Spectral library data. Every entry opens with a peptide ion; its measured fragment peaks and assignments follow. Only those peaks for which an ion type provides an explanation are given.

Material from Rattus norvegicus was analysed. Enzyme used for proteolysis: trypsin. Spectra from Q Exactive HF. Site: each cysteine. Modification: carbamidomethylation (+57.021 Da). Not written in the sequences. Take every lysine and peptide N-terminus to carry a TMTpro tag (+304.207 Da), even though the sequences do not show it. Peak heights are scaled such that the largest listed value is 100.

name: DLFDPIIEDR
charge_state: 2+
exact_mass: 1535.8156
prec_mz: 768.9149
mass_to_charge: [120.081,158.092,175.119,183.149,211.144,273.119,290.146,305.214,324.228,419.188,420.241,515.245,532.272,533.325,568.297,680.393,724.398,725.383,742.409,795.420,857.435,892.475,977.562,1004.504,1005.559,1117.589,1362.699,1536.822]
relInt: [1,2,18,2,3,2,8,1,1,1,8,1,1,3,1,3,2,3,100,35,2,2,1,2,5,11,2,45]
ion: ["Imm-F","y1-NH3","y1","int(PI-CO)","int(PI)","y2-NH3","y2","tag ion","int(PII)","y3","b1","y4-NH3","y4","b2","int(PIIED)","b3","y6-H2O","y6-NH3","y6","b4","y7","b5","a6","y8","b6","y9","b9","p"]
Confidence in the match: 99%

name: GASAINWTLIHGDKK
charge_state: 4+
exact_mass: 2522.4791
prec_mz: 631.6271
mass_to_charge: [110.071,159.092,301.130,305.215,362.236,433.273,451.320,502.296,520.305,563.347,573.332,591.342,676.431,704.426,818.469,883.621,998.649,1004.548,1055.670,1087.582,1105.597,1192.729,1200.668,1218.680,1305.813,1331.765,1418.898,1519.946,1706.024,1820.068]
relInt: [20,39,4,5,3,4,11,3,13,6,7,55,3,43,66,12,6,12,55,15,14,100,7,6,35,5,25,24,9,10]
ion: ["Imm-H","Imm-W","int(NW)","tag ion","b1","b2","y1","b3-H2O","b3","a4","b4-H2O","b4","a5","b5","b6","y2","y3","b7","y4","b8-H2O","b8","y5","b9-H2O","b9","y6","b10","y7","y8","y9","y10"]
Confidence in the match: 99%

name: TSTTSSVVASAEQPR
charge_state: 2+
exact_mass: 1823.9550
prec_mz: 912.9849
mass_to_charge: [175.119,255.145,272.172,305.214,400.230,406.262,493.294,594.342,687.342,695.389,758.379,782.420,851.443,857.447,869.454,950.511,968.520,1043.548,1067.591,1130.579,1138.627,1225.666,1231.626,1332.675,1419.708,1425.738,1824.960]
relInt: [1,3,3,2,4,4,1,1,2,1,3,1,1,3,3,3,4,2,4,3,3,1,4,3,8,2,100]
ion: ["y1","y2-NH3","y2","tag ion","y3","b1","b2","b3","y6","b4","y7","b5","b6-H2O","y8","b6","b7-H2O","b7","y10","b8","y11","b9","b10","y12","y13","y14","b12","p"]
Confidence in the match: 99%

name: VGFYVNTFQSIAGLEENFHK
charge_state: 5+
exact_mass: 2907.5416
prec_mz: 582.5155
mass_to_charge: [110.071,120.081,136.076,143.118,171.113,198.087,216.098,305.214,451.320,588.379,735.448,743.442,771.436,842.510,849.490,870.504,960.518,978.533,984.547,1068.566,1085.594,1107.575,1214.645,1277.681,1330.696,1348.718]
relInt: [44,100,24,16,7,11,13,17,71,59,20,11,36,9,14,11,10,14,10,7,10,20,8,28,8,35]
ion: ["Imm-H","Imm-F","Imm-Y","int(GL-CO)","int(GL)","int(NT-H2O)","int(NT)","tag ion","y1","y2","y3","a4","b4","a5","y4","b5","y5-H2O","y5","b6","b7-NH3","b7","y6","b8-H2O","y8","y9-H2O","y9"]
Confidence in the match: 99%

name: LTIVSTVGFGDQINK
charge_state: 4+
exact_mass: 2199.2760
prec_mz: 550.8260
mass_to_charge: [120.081,173.056,177.102,205.097,244.093,301.114,305.214,320.124,377.146,418.298,451.320,501.336,519.346,548.336,565.363,604.435,614.419,632.430,678.447,731.499,800.520,818.530,901.568,919.580,978.553]
relInt: [100,5,13,10,5,6,27,6,6,18,90,15,54,10,69,9,13,79,15,30,16,5,15,4,4]
ion: ["Imm-F","int(GD)","int(GF-CO)","int(GF)","int(DQ)","int(GDQ)","tag ion","int(FGD)","int(GFGD)","b1","y1","b2-H2O","b2","y2-NH3","y2","a3","b3-H2O","b3","y3","b4","b5-H2O","b5","b6-H2O","b6","y6"]
Confidence in the match: 99%